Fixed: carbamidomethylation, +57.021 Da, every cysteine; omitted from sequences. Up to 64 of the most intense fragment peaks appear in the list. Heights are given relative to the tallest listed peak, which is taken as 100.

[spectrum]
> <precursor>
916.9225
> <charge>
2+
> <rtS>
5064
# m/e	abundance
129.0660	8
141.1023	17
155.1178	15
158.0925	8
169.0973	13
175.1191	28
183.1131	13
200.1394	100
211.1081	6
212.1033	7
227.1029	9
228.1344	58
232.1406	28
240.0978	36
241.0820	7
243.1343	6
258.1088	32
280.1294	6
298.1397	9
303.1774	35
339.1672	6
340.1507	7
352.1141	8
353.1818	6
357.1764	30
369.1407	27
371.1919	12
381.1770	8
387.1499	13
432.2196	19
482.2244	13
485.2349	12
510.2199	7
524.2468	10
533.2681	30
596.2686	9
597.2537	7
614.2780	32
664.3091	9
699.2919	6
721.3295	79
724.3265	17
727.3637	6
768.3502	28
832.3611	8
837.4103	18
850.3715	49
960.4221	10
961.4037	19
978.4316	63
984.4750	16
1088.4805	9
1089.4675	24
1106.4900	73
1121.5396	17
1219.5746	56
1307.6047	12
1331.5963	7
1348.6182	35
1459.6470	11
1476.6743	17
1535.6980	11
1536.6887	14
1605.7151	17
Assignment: NIEQELQQEGMTEAGR
Match confidence: near certain, 99%
Calculated mass: 1831.8370 Da
Precursor mass error: -3.6 ppm
Source protein: GDH/6PGL endoplasmic bifunctional protein (h6pd, A0A8P4G5N0)
Precursor neutral mass: 1831.830 Da
Residues whose order the peaks leave open: N1-I2
Fragment assignments:
mz,ion
129.07,int AG
158.09,y1-NH3
175.12,y1
200.14,a2
211.11,b2-NH3
228.13,b2
232.14,y2
240.10,int EQ-H2O
243.13,int IE
258.11,int EQ
303.18,y3
339.17,b3-H2O
340.15,b3-NH3
353.18,int IEQ-H2O
357.18,b3
369.14,int EQE-H2O
371.19,int IEQ
387.15,int EQE
432.22,y4
485.23,b4
533.27,y5
596.27,b5-H2O
597.25,b5-NH3
614.28,b5
664.31,y6
721.33,y7
727.36,b6
832.36,y8-H2O
837.41,b7-H2O
850.37,y8
960.42,y9-H2O
961.40,y9-NH3
978.43,y9
1088.48,y10-H2O
1089.47,y10-NH3
1106.49,y10
1219.57,y11
1331.60,y12-NH3
1348.62,y12
1459.65,y13-NH3
1476.67,y13
1605.72,y14

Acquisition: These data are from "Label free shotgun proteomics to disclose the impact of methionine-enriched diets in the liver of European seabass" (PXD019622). The sample was sourced from Dicentrarchus labrax. European seabass juveniles were fed plant-based diets with four dietary methionine levels (0.77%, 1%, 1.36% and 1.66% w/w; 1% is the reference diet) for 85 days in triplicate tanks. Liver proteomes of three fish per tank (nine per diet) were compared by label-free shotgun proteomics to assess the hepatic response to methionine supplementation. Sample conditions: material: liver; time: 85 days of feeding. The digesting enzyme was trypsin. Instrument for these spectra: Q Exactive.